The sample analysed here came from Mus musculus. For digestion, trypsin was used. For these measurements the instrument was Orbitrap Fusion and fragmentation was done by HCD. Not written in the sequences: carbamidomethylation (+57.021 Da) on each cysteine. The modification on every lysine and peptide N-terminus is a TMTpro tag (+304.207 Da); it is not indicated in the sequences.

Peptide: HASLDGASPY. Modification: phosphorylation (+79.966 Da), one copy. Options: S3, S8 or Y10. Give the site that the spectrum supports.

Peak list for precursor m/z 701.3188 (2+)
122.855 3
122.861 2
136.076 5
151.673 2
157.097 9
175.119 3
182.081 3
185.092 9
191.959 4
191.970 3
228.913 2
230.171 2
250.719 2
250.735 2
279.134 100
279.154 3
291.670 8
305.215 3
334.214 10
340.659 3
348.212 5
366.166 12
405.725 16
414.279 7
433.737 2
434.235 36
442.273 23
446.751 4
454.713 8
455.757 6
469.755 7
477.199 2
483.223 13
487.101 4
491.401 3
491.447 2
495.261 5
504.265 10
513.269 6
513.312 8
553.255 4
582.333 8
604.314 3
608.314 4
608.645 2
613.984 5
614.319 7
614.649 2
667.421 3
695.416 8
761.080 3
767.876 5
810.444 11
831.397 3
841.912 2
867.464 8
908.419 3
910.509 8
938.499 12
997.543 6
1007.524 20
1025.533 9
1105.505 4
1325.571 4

The peptide is HAS[Phospho]LDGASPY; the site is S3. ion(s): y3 at 366.166, b5++ at 454.713 and b6++ at 483.223 | fits: S3 | does not fit: S8. The observation of y2 at 279.134, y3 at 366.166 and b6++ at 483.223 is consistent with S3 and inconsistent with Y10.

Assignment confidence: 99%
Ions assigned:
mz,ion
182.081,y1
279.134,y2
366.166,y3
442.273,b1
513.312,b2
908.419,b5
454.713,b5++
483.223,b6++
582.333,b3-H3PO4
695.416,b4-H3PO4
810.444,b5-H3PO4
405.725,b5-H3PO4++
867.464,b6-H3PO4
434.235,b6-H3PO4++
938.499,b7-H3PO4
469.755,b7-H3PO4++
1025.533,b8-H3PO4
1105.505,b8-H2O
513.269,b8-H3PO4++
553.255,b8-H2O++
414.279,a1
157.097,int. SP-CO
185.092,int. SP
136.076,Imm-Y
305.215,whole tag